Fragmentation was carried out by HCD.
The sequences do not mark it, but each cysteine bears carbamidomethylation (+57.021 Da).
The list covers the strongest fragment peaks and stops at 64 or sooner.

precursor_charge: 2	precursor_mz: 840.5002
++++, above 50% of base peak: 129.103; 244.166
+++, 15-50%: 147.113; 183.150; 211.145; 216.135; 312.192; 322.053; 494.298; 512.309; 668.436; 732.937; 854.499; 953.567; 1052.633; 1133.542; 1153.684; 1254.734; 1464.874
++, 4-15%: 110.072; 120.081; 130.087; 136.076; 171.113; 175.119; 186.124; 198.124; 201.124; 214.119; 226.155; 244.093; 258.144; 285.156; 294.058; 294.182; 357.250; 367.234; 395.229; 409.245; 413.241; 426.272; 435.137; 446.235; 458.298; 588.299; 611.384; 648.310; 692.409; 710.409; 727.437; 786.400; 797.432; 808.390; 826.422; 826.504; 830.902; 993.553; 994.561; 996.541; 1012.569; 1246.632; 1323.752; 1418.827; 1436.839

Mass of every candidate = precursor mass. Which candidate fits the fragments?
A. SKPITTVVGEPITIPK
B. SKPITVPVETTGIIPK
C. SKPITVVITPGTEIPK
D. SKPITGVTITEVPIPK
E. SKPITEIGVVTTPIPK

(A)

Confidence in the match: 0.99
Interpreted peaks: 129.10 y1-H2O+; 130.09 y1-NH3+; 147.11 y1+; 183.15 internal-PI-CO; 198.12 b2-H2O+; 201.12 internal-TV; 211.15 internal-PI; 216.14 b2+; 226.16 y2-H2O+; 244.17 y2+; 294.18 internal-PIT-H2O; 312.19 internal-PIT; 357.25 y3+; 409.25 b4-NH3+; 413.24 internal-PITT; 426.27 b4+; 458.30 y4+; 512.31 internal-PITTV; 668.44 y6+; 710.41 b7-NH3+; 727.44 b7+; 732.94 y14++; 826.50 b8+; 854.50 y8+; 953.57 y9+; 994.56 b10-H2O+; 1012.57 b10+; 1052.63 y10+; 1153.68 y11+; 1254.73 y12+; 1323.75 b13+; 1418.83 b14-H2O+; 1436.84 b14+; 1464.87 y14+